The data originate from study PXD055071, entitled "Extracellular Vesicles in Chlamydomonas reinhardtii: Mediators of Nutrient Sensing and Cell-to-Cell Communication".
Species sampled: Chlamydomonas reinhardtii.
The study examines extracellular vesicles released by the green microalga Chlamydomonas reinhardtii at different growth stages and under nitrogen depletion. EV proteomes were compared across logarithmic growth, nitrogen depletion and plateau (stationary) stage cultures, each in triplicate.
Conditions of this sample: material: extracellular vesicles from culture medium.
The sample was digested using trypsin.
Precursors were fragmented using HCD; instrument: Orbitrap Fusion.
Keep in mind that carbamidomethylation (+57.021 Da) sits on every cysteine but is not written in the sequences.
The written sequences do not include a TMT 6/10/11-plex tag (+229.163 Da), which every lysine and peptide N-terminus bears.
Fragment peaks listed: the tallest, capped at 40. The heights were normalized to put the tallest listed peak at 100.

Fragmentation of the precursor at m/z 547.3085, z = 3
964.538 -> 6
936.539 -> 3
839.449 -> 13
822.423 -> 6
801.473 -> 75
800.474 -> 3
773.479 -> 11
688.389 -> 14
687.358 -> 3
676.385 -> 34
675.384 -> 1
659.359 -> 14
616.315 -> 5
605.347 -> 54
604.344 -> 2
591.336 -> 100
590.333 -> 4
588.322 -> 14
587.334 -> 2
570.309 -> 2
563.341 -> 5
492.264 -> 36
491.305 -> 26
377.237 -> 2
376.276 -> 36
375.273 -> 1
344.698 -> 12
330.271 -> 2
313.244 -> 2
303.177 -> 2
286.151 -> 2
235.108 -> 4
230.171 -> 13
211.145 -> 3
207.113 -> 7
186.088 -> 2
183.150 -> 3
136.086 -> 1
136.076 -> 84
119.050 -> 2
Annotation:
Y immonium: 136.076
int PL-CO: 183.150
int AN: 186.088
int YA-CO: 207.113
int PL: 211.145
tag ion: 230.171
int YA: 235.108
y3^2: 303.177
y1: 376.276
b1: 377.237
y2: 491.305
b2: 492.264
a3: 563.341
y3-H2O: 587.334
y3-NH3: 588.322
b3: 591.336
y3: 605.347
y4-NH3: 659.359
y4: 676.385
b4: 688.389
a5: 773.479
b5: 801.473
y5-NH3: 822.423
y5: 839.449
a6: 936.539
b6: 964.538
Interpretation: FDVPLYANDK
Estimated probability: 99%
Mods: only the fixed ones
Formula: C71[13C]8H120N14[15N]2O21
Share of listed intensity explained: 93%
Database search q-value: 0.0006
Source protein: Hydroxyproline-rich cell wall protein (CHLRE_16g693601v5, A0A2K3CSD6)
Location: 24-33
Species: Chlamydomonas reinhardtii
Residues whose order the peaks leave open: none